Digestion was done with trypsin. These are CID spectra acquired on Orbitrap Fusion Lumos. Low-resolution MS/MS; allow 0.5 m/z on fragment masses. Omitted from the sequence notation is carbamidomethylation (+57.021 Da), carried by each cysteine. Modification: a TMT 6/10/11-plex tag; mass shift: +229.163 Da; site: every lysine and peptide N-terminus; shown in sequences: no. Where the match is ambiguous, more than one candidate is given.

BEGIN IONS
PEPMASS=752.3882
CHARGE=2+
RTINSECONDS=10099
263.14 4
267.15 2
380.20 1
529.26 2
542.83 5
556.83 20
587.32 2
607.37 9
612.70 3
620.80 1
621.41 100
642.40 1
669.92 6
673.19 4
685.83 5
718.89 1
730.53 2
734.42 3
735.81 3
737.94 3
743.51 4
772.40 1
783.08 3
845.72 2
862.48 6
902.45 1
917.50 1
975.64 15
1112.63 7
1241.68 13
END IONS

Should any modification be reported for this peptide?
No, none to report.

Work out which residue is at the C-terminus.
Phenylalanine (F)

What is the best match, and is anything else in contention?
DLEFQLHEPF - almost certain, 99%

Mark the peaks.
y2 at 263.14, y4 at 529.26, y7 at 917.50, b3 at 587.32, b4 at 734.42, b5 at 862.48, b6 at 975.64, b7 at 1112.63, b7++ at 556.83, b8 at 1241.68, b8++ at 621.41, b9++ at 669.92, parent-H2O++ at 743.51